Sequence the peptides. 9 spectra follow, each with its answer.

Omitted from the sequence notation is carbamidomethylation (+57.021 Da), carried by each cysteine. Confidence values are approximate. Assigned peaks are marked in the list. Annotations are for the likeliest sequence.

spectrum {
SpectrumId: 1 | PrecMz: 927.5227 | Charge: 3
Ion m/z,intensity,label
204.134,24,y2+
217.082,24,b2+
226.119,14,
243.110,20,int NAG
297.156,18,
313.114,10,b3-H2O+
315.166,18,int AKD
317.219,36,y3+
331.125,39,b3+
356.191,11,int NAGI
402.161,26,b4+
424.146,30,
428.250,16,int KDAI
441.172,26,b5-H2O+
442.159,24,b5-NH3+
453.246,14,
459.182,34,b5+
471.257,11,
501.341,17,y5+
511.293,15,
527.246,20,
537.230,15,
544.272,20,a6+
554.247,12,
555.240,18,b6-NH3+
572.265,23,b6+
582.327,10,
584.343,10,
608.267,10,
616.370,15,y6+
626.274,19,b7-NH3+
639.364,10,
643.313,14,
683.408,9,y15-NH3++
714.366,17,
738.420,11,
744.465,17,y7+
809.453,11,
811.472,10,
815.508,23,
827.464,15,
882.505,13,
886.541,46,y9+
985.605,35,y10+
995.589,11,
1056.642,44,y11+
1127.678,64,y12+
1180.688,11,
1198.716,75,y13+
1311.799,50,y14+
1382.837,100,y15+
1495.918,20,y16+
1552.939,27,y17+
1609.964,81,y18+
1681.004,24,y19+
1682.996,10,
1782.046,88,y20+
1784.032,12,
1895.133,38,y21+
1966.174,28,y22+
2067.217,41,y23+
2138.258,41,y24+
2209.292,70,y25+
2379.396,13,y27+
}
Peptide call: SENAGIAATAITAGGIALAAAVAAKDAIIGK
P(correct): 99%
Lower-ranked matches: none found
Error: +0.7 ppm

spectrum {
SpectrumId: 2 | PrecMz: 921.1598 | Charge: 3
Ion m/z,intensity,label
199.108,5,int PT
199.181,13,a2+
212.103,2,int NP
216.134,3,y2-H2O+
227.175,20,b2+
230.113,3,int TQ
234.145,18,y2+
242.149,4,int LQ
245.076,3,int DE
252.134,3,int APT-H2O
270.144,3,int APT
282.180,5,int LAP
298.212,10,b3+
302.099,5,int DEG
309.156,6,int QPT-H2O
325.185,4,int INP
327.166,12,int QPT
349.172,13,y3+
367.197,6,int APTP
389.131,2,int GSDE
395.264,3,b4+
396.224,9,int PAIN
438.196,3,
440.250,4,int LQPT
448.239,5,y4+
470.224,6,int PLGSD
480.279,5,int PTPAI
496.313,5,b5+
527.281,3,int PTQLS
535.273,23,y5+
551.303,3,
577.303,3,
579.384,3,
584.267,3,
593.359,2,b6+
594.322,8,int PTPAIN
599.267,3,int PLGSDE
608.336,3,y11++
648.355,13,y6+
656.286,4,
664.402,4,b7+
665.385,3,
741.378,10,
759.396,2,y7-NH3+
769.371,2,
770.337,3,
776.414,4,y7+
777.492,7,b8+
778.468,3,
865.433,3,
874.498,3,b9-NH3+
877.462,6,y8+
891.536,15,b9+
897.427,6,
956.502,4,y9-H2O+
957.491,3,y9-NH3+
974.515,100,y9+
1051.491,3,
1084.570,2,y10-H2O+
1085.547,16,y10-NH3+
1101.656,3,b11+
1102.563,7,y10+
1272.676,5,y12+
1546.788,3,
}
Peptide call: ILAPTPAINPLGSDEGLQPTQLSVDSK
P(correct): 99%
Lower-ranked matches: none found
Error: +1.1 ppm

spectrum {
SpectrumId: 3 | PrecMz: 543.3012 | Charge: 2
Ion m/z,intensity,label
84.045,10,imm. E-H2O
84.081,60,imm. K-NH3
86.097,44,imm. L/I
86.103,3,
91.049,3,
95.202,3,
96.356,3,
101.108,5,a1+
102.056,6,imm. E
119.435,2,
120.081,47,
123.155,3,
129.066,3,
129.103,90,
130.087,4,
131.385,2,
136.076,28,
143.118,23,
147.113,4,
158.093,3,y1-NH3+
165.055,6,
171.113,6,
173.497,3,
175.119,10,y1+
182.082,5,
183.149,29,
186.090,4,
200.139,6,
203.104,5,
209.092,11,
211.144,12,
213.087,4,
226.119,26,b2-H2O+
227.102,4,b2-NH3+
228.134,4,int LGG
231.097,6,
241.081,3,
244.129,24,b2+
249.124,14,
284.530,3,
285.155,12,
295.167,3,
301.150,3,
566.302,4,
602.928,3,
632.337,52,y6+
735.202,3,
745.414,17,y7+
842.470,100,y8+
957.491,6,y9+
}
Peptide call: KDPLGGETIR
P(correct): 99%
Lower-ranked matches: none found
Error: +0.2 ppm | From protein: Cystathionine beta-synthase (BJF96_g3235, A0A444RSI8) | Species: Verticillium dahliae

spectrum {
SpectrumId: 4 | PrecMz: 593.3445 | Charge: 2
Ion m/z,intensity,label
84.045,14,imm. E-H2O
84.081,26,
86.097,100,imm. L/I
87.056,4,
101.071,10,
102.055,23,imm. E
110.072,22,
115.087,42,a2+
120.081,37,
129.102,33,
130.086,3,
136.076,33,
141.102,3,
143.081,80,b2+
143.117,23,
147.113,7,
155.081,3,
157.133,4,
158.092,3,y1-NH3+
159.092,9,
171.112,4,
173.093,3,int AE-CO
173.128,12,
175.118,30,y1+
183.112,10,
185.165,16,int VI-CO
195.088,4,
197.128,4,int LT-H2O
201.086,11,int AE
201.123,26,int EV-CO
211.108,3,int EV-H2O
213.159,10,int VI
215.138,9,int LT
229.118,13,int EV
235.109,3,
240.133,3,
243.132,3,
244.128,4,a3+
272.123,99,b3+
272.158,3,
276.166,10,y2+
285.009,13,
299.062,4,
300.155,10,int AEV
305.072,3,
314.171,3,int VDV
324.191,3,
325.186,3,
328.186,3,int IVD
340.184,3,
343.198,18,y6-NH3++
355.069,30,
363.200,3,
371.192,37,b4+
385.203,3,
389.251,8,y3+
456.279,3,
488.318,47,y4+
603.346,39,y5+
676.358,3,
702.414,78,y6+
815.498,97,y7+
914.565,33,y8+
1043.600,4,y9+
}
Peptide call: AAEVIVDVLTR
P(correct): 99%
Lower-ranked matches: none found
Error: -1.7 ppm

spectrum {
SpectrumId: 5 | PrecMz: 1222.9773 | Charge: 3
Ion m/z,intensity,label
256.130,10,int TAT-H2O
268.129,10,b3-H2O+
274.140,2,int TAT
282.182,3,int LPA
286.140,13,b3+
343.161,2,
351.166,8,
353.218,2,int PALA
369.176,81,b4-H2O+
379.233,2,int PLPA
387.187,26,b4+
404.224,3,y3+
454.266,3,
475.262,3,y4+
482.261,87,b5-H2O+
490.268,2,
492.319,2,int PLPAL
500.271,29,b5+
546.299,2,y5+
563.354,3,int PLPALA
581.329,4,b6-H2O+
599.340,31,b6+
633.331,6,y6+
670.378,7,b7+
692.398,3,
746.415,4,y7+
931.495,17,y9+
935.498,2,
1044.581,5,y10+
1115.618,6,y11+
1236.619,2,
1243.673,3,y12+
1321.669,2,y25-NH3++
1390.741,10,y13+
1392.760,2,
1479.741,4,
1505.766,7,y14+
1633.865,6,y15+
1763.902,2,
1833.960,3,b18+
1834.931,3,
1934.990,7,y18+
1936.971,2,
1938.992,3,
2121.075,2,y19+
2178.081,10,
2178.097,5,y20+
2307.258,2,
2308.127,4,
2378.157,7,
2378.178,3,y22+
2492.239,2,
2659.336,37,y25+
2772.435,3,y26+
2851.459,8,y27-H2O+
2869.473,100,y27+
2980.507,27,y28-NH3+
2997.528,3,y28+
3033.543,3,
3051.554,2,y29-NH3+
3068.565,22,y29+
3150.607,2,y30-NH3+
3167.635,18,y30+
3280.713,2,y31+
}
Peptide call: (+42.01)-ATATIVAQPLPALAEGWTAEKDFQAIGQLSAATQR
P(correct): 99%
Lower-ranked matches: none found
Error: +1.3 ppm | From protein: J domain-containing protein (BJF96_g3646, A0A2J8DTF0) | Species: Verticillium dahliae

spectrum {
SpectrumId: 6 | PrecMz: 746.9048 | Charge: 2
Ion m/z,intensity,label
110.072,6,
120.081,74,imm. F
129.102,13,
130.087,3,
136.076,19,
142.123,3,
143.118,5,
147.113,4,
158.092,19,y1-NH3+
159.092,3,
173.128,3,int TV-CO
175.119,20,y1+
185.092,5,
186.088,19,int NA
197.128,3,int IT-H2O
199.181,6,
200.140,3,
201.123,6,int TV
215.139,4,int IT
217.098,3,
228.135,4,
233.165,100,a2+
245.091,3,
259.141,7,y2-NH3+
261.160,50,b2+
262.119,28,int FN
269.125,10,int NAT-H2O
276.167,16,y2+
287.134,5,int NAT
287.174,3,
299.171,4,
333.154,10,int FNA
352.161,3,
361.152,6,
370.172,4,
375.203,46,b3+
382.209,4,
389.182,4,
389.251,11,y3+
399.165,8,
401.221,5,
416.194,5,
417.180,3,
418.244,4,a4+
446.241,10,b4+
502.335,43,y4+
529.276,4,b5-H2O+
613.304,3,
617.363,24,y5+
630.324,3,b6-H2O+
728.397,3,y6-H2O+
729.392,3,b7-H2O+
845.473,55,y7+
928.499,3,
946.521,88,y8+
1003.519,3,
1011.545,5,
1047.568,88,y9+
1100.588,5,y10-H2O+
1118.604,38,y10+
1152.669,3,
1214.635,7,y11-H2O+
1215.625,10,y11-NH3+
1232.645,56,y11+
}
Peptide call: LFNATTVEDLITR
P(correct): 99%
Lower-ranked matches: none found
Error: +1.2 ppm | From protein: Thiamine thiazole synthase (thi4, U6EAH4) | Species: Verticillium dahliae

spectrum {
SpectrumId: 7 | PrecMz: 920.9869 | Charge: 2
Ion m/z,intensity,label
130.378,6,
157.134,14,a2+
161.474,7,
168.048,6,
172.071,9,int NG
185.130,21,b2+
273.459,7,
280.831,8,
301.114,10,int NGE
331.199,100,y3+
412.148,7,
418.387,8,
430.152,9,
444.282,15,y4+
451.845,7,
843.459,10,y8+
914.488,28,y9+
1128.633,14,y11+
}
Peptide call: AINGEEVTLAADNVLPSK
P(correct): 90%
Lower-ranked matches: none found
Error: +0.8 ppm | From protein: Thioredoxin domain-containing protein (BJF96_g6890, A0A2J8CVA9) | Species: Verticillium dahliae

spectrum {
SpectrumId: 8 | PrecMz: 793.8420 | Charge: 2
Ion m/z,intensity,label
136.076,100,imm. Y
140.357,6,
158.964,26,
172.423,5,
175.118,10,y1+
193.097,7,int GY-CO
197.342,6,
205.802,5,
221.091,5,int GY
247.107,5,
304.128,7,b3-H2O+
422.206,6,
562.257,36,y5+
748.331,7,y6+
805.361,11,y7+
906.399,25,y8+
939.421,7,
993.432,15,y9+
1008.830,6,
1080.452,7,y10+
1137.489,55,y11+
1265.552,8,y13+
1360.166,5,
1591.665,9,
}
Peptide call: TGYGAGSSTGWGSNER
P(correct): 99%
Lower-ranked matches: none found
Error: -3.9 ppm

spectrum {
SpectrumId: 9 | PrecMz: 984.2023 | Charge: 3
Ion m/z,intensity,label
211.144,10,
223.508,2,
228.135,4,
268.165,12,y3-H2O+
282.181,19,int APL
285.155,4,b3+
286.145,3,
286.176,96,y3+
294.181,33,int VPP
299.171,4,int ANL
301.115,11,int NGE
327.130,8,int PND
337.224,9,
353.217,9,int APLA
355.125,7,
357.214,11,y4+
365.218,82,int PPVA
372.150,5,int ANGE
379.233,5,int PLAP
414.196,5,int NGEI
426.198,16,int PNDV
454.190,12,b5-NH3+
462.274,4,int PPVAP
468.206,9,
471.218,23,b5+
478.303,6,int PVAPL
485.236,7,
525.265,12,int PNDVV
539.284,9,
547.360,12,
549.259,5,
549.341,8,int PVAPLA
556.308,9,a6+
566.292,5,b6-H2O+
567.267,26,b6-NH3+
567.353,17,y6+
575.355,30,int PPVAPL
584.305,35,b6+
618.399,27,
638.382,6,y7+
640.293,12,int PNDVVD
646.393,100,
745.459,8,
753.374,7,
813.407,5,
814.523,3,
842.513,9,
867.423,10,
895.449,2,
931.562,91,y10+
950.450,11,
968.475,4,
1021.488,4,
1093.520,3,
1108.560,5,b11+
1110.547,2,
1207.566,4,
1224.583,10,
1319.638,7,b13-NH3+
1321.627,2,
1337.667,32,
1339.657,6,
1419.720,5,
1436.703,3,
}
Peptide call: VANGEIPNDVVDLNTAANLVPPVAPLAPVA
P(correct): 90%
Lower-ranked matches: none found
Error: +1.3 ppm

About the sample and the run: The sample derives from Verticillium dahliae JR2. Mycelium grown 5 days in potato dextrose medium; protein extraction, GFP-Trap agarose pull-down, chloroform-methanol extraction, trypsin digest with RapiGest, StageTip cleanup; nanoLC-MS/MS on Q Exactive HF (HCD), MaxQuant/Perseus label-free analysis. Cleaved with trypsin. Tandem mass spectra were obtained on Q Exactive HF. Charge deconvolution was applied to those fragments whose charge was readable.